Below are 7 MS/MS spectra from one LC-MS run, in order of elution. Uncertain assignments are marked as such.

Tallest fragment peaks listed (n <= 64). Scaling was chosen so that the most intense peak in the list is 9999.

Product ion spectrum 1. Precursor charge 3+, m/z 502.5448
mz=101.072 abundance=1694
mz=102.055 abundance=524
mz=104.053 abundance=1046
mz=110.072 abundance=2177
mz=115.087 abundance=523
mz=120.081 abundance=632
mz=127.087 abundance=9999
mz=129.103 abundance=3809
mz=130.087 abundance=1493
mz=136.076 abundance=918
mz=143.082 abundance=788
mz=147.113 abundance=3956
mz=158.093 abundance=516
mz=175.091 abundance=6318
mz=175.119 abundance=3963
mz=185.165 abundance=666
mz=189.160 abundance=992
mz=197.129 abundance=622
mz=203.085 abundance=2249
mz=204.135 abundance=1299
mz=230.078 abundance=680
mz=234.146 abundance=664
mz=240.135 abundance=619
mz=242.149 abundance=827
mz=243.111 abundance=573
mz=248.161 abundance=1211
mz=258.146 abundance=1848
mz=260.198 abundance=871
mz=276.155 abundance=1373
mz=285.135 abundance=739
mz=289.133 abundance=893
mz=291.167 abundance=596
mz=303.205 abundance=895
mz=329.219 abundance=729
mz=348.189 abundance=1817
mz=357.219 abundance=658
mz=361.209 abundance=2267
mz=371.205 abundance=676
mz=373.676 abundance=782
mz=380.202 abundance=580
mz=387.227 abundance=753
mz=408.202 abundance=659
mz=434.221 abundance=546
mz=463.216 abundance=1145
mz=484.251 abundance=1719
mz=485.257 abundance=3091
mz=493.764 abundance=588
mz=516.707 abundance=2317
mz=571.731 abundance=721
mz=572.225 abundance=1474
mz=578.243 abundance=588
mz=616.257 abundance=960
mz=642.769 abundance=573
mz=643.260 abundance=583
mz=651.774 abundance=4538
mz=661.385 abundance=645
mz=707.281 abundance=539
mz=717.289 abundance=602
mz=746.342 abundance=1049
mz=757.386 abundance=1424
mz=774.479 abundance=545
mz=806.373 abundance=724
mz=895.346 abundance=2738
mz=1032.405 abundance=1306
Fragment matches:
147.113 → y1
204.135 → y2
291.167 → y3
348.189 → y4
463.216 → y5
578.243 → y6
707.281 → y7
895.346 → y9
1032.405 → y10
516.707 → y10²⁺
616.257 → y12²⁺
651.774 → y13²⁺
717.289 → y14²⁺
203.085 → b2
129.103 → y1-H2O
130.087 → y1-NH3
571.731 → y11-H2O²⁺
572.225 → y11-NH3²⁺
642.769 → y13-H2O²⁺
643.260 → y13-NH3²⁺
175.091 → a2
115.087 → AA-CO internal
143.082 → AA internal
408.202 → AAQH internal
101.072 → Q immonium
102.055 → E immonium
104.053 → M immonium
110.072 → H immonium
Match: AMAAQHGMEDDGSGK via the M+1 peak
P(correct): 99%
Alternatives: none found

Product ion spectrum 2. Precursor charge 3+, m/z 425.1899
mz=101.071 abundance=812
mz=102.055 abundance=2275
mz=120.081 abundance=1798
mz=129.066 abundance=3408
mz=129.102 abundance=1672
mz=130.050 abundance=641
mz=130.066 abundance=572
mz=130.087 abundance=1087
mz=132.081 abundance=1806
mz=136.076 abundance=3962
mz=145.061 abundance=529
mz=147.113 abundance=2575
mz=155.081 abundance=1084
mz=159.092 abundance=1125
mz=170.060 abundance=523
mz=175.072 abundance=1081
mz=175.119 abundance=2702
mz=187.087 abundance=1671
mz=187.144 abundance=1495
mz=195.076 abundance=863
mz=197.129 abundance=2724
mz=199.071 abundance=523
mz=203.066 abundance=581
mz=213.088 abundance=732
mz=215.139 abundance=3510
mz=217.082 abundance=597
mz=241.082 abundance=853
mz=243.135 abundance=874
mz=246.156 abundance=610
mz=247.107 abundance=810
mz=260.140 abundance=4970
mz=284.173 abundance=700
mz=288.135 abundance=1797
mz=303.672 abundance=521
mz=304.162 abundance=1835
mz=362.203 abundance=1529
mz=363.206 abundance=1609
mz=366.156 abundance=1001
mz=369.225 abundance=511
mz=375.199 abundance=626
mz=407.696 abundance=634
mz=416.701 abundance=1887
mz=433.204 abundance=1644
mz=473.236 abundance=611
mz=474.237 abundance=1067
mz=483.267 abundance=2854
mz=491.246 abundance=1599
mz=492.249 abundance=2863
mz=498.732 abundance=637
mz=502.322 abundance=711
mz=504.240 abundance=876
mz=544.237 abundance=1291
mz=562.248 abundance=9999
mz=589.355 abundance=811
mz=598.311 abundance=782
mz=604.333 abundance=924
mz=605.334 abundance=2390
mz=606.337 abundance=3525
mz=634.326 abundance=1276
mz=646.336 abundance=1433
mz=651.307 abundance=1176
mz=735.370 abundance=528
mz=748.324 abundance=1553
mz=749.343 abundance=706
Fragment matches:
147.113 → y1
284.173 → y2
598.311 → y4
407.696 → y6²⁺
129.102 → y1-H2O
130.087 → y1-NH3
498.732 → y8-H2O²⁺
241.082 → b2-H2O
102.055 → a1
101.071 → Q immonium
159.092 → W immonium
Match: EEEASEWQHK via the M+1 peak
P(correct): 70%
Alternatives: another sequence or form (confidence 30%)

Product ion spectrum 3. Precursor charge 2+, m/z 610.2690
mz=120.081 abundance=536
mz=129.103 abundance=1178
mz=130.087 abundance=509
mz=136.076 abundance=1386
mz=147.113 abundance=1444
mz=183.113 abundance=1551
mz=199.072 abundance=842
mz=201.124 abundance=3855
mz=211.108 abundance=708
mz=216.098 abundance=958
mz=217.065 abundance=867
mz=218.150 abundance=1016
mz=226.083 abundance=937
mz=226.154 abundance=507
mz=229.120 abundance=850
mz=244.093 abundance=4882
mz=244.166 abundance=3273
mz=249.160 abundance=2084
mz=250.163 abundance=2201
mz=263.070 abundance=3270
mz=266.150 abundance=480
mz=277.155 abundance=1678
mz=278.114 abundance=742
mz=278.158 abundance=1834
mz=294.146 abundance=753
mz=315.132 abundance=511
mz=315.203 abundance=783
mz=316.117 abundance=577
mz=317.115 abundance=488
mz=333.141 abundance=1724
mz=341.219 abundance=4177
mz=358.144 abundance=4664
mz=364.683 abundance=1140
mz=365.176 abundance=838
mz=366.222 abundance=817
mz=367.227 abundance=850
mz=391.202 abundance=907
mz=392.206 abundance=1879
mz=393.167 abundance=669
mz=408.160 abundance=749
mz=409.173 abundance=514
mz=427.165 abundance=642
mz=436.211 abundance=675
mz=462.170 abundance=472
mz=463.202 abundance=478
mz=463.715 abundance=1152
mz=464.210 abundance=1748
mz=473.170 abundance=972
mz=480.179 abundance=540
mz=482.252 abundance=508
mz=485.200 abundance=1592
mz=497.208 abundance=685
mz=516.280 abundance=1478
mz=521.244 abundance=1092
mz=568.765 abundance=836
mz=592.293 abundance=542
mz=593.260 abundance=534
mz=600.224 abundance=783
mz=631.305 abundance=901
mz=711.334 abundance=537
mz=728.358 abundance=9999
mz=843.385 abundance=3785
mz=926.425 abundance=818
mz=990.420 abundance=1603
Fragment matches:
147.113 → y1
244.166 → y2
315.203 → y3
516.280 → y5
631.305 → y6
728.358 → y7
364.683 → y7²⁺
843.385 → y8
990.420 → y9
229.120 → b2
129.103 → y1-H2O
130.087 → y1-NH3
226.154 → y2-H2O
711.334 → y7-NH3
926.425 → y9-CH4SO
211.108 → b2-H2O
358.144 → b3-H2O
473.170 → b4-H2O
201.124 → a2
485.200 → PDSNA internal
Match: EVM(+15.99)DPDSNAPK via the M+1 peak
P(correct): 99%
Alternatives: none found

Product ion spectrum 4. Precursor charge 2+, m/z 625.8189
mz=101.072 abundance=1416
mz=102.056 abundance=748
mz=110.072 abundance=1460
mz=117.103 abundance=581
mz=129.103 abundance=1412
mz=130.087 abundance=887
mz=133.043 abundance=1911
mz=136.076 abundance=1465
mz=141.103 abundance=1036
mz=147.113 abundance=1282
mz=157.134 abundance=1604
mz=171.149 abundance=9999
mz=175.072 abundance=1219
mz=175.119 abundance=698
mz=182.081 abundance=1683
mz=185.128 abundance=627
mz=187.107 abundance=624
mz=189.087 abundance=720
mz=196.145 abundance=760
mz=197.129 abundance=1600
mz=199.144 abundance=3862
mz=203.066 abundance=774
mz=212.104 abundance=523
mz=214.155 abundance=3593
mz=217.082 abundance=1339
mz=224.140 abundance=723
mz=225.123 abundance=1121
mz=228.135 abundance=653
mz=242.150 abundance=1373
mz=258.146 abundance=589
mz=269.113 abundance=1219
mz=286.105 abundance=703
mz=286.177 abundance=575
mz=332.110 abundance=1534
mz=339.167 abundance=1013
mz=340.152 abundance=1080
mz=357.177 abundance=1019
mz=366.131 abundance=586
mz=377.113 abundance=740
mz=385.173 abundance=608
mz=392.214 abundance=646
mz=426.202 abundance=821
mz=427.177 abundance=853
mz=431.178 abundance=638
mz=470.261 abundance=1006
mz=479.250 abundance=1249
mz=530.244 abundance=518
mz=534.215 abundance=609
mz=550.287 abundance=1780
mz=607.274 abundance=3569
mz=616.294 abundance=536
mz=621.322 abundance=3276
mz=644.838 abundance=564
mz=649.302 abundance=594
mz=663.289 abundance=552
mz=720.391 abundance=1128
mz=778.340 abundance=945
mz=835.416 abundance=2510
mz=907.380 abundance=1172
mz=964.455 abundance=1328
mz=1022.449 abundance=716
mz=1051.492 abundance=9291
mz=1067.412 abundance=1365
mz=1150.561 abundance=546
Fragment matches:
147.113 → y1
392.214 → y4
479.250 → y5
550.287 → y6
621.322 → y7
720.391 → y8
835.416 → y9
964.455 → y10
1051.492 → y11
1150.561 → y12
199.144 → b2
286.177 → b3
530.244 → b5
129.103 → y1-H2O
130.087 → y1-NH3
171.149 → a2
175.072 → SS internal
187.107 → VS internal
189.087 → SE-CO internal
217.082 → SE internal
242.150 → VAA internal
332.110 → SED internal
357.177 → DVAA internal
431.178 → VSED internal
102.056 → E immonium
Match: VVSEDVAASSSAK via the M+1 peak
P(correct): 99%
Alternatives: none found

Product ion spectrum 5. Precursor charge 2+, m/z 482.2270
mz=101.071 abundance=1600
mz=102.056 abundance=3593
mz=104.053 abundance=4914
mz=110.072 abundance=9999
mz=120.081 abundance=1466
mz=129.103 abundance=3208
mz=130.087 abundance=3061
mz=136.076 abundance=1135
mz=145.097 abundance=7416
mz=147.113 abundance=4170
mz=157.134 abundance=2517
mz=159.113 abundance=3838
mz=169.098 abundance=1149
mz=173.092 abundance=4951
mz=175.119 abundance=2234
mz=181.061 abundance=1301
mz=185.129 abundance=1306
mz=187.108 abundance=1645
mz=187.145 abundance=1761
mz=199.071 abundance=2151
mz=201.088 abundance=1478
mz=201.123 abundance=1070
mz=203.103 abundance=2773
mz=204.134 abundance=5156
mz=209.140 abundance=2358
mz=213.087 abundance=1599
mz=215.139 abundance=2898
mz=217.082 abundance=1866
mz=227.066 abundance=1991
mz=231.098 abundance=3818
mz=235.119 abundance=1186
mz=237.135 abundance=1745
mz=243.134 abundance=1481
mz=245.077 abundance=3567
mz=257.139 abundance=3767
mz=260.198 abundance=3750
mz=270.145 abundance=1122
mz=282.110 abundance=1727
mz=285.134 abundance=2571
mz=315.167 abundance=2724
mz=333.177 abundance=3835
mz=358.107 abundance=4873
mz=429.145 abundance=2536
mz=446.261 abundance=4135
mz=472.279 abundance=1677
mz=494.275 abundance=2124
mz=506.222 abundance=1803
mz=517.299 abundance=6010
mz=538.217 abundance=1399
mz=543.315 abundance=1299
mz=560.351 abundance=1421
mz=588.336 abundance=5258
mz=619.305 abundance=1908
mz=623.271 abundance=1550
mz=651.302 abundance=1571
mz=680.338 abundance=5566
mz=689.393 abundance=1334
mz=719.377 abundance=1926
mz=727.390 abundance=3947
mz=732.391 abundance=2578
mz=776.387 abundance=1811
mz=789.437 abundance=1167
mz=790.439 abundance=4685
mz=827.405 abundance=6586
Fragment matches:
147.113 → y1
333.177 → y2
446.261 → y3
517.299 → y4
588.336 → y5
719.377 → y6
245.077 → b2
129.103 → y1-H2O
130.087 → y1-NH3
315.167 → y2-H2O
227.066 → b2-H2O
358.107 → b3-H2O
429.145 → b4-H2O
102.056 → a1
217.082 → a2
104.053 → M immonium
Match: EDMAALE(+57.02)K
P(correct): 60%
Alternatives: EDMAALEK(+57.02) (confidence 15%); another sequence or form (confidence 25%)
Same sequence; the site is what is uncertain.

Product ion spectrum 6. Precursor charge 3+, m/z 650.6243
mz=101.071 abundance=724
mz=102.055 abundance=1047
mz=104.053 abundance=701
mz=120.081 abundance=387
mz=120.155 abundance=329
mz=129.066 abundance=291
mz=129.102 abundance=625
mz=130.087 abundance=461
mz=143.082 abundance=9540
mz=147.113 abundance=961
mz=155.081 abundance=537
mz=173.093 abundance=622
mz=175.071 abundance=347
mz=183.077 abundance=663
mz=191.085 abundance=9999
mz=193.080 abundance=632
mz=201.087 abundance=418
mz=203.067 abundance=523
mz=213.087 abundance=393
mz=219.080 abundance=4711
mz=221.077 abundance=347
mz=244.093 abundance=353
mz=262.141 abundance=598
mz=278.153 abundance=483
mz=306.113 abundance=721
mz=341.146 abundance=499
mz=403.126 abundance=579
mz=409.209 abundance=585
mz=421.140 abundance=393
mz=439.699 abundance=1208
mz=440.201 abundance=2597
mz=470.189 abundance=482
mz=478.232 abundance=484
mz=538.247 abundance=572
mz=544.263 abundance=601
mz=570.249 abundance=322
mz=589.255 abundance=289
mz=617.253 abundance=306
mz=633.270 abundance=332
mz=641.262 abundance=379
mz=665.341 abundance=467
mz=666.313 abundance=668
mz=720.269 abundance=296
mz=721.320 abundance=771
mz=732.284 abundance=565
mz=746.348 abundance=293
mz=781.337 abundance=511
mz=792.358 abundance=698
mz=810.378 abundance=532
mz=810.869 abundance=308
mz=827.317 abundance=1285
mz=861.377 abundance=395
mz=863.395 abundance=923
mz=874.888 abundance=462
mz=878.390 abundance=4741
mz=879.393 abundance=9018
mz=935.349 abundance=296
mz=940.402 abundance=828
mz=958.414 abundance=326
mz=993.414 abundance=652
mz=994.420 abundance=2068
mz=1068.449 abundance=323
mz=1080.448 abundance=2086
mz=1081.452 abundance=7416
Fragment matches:
147.113 → y1
278.153 → y2
478.232 → y4
721.320 → y6
792.358 → y7
863.395 → y8
810.378 → y14²⁺
874.888 → y15²⁺
201.087 → b2
958.414 → b8
129.102 → y1-H2O
130.087 → y1-NH3
544.263 → y10-NH3²⁺
183.077 → b2-H2O
827.317 → b7-H2O
940.402 → b8-H2O
570.249 → b10-H2O²⁺
102.055 → a1
173.093 → a2
101.071 → Q immonium
104.053 → M immonium
Match: EAEEDRDLQAANEAEMK via the M+1 peak
P(correct): 99%
Alternatives: none found

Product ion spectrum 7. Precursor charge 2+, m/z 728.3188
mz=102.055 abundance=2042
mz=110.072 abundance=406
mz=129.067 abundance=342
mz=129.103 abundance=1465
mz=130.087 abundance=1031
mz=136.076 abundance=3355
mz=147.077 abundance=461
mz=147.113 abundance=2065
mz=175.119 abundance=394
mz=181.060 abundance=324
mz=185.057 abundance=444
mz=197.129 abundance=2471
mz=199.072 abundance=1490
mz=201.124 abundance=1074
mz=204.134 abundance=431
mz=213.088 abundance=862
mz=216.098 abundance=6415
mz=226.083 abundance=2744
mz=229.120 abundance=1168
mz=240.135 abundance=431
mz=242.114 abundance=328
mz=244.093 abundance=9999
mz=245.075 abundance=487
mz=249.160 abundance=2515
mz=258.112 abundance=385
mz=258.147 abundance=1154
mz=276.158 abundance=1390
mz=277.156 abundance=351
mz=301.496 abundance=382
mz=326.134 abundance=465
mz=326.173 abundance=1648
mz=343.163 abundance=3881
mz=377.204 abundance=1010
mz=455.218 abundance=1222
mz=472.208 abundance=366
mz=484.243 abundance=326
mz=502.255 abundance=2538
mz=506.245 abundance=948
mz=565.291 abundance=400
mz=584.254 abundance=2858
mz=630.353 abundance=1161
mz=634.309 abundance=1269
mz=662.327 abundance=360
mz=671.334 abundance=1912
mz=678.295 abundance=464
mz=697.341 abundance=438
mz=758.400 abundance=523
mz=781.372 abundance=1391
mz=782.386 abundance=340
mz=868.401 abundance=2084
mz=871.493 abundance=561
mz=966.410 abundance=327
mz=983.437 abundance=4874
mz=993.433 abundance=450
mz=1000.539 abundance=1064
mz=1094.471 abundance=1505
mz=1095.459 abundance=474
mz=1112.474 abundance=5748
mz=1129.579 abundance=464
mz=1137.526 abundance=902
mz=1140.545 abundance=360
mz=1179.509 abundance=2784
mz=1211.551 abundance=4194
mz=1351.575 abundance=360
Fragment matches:
147.113 → y1
276.158 → y2
377.204 → y3
506.245 → y4
634.309 → y5
781.372 → y6
868.401 → y7
983.437 → y8
1112.474 → y9
1211.551 → y10
244.093 → b2
343.163 → b3
472.208 → b4
129.103 → y1-H2O
130.087 → y1-NH3
258.147 → y2-H2O
966.410 → y8-NH3
1094.471 → y9-H2O
1095.459 → y9-NH3
226.083 → b2-H2O
326.134 → b3-NH3
216.098 → a2
201.124 → EV-CO internal
229.120 → EV internal
245.075 → ED internal
102.055 → E immonium
Match: NEVEDSFQETEK via the M+1 peak
P(correct): 99%
Alternatives: none found

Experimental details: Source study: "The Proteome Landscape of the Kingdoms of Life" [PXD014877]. Experimental condition: organism: Gallus gallus; fraction: high-pH fraction 7. Protease for the digest: trypsin. Mass spectrometer Q Exactive, fragmentation HCD.